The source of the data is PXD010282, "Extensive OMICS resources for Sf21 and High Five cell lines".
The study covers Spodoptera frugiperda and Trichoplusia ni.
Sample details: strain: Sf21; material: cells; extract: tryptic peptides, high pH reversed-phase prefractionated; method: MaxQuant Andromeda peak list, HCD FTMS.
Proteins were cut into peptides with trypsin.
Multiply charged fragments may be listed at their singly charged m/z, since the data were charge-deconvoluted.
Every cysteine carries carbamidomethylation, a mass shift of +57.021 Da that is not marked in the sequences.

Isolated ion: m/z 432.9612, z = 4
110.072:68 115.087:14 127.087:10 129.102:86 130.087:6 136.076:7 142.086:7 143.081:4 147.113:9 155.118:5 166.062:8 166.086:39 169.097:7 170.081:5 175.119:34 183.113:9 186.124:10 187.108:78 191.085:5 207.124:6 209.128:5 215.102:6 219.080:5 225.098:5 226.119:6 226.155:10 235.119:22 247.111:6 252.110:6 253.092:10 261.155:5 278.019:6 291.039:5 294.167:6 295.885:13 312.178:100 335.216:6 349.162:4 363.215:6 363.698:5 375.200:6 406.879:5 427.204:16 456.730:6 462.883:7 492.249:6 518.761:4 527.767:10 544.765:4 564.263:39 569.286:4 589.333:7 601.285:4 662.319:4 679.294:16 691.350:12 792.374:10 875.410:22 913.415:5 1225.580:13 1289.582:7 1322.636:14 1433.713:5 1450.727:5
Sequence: DVKPHNVM(ox)IDHDHR (99%)
Modifications: oxidation on M8; Cleavages seen: 10 of 13; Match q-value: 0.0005; Order not shown by the fragments: D1-V2, H5-N6, V7-M8
Fragment annotation: y1 (175.119) | y2 (312.178) | y3 (427.204) | y4 (564.263) | y5 (679.294) | y6 (792.374) | y10 (1289.582) | y11 3+ (462.883) | b2 (215.102) | b6 (691.350) | y2-H2O (294.167) | y7-CH4SO (875.410) | y10-CH4SO (1225.580) | y11-CH4SO (1322.636) | y12-CH4SO (1450.727) | a2 (187.108) | int. PH-CO (207.124) | int. DH-CO (225.098) | int. KP (226.155) | int. PH (235.119) | int. VM(ox) (247.111) | int. HN (252.110) | int. DH (253.092) | int. PHN (349.162) | int. KPH (363.215) | imm H (110.072)